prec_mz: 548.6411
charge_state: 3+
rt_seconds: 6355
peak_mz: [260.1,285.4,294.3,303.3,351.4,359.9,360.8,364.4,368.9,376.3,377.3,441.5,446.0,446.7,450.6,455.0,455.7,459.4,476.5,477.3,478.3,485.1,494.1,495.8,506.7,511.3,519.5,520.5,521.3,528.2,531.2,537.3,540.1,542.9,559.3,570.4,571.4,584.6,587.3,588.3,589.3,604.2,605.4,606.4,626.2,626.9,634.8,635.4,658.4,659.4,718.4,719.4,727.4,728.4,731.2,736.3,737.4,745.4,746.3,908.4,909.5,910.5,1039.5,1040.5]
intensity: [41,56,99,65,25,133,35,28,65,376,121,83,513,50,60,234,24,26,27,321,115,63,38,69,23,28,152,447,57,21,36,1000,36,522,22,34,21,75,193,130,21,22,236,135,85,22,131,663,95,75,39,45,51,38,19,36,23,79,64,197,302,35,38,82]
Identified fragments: y1 = 376.3 | y2 = 477.3 | y3 = 605.4 | y4 = 736.3 | b3 = 559.3 | b4 = 658.4 | b5 = 745.4 | b6 = 908.4 | b6(2+) = 455.0 | b7 = 1039.5 | b7(2+) = 520.5 | b9(2+) = 634.8 | y2-H2O = 459.4 | y3-H2O = 587.3 | y4-H2O = 718.4 | y4-NH3 = 719.4 | b5-H2O = 727.4 | b6-H2O(2+) = 446.0 | b7-H2O(2+) = 511.3 | a3 = 531.2 | prec-H2O(3+) = 542.9 | y1 isotope = 377.3 | y2 isotope = 478.3
Best hit: (+229.16)-DTLVSYMQTK(+229.16)
Probability correct: 99%
Formula: C67[13C]8H124N14[15N]2O22S
Intensity explained: 49%
Bonds covered: 7 of 9
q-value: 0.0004
Source protein: E3 ubiquitin-protein ligase RNF213 (RNF213, Q63HN8)
Residues: 5160-5169
Measured neutral mass: 1642.901 Da
Residues whose order the peaks leave open: D1-L3

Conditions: In terms of species, the sample is from Homo sapiens. Experimental condition: run type: fraction series; strain: Jurkat; material: cells; health: T-cell acute lymphoblastic leukemia cell line; time: 4 hours; tmt channels: vehicle (DMSO) x3, ALV1 1 µM, ALV2 1 µM; fraction: 2. The protease used was trypsin. These are CID spectra acquired on Orbitrap Fusion Lumos. Fragment tolerance: 0.5 m/z.